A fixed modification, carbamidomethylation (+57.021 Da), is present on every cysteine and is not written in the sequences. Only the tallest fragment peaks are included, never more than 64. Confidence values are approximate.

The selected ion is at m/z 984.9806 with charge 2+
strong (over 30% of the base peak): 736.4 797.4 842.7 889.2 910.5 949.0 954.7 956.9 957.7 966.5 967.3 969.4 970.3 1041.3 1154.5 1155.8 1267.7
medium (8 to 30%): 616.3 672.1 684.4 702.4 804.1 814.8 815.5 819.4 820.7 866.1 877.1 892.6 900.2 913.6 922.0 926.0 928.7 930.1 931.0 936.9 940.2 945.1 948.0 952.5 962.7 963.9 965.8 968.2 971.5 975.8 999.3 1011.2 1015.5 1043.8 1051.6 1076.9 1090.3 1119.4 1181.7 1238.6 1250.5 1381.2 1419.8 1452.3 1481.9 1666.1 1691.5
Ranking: {"DSGLDTIILAGAEYGSGSSR": "90%"}
Theoretical neutral mass: 1967.9436 Da | Intensity explained: 36% | Cleavages seen: 8 of 19 | Species: Ceratopteris richardii | Measured neutral mass: 1967.947 Da
What each peak is:
970.3  y10
1154.5  y12
1267.7  y13
797.4  b8-H2O
1041.3  y11
910.5  b9-H2O
842.7  y8
1481.9  y15
684.4  b7-H2O
971.5  y10 M+1
913.6  y9
1250.5  y13-NH3
815.5  b8
928.7  b9
702.4  b7
1419.8  b14
975.8  precursor-H2O^2+
1238.6  b13-H2O
952.5  y10-H2O

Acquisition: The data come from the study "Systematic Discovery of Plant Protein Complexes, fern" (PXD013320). The analysed material came from Ceratopteris richardii. The sample: run type: fraction series; material: frond extract; extract: native extract, size exclusion chromatography. Peptides were produced with trypsin as the protease. Spectrometer: Orbitrap Fusion. MS2 resolution: low (0.5 m/z tolerance).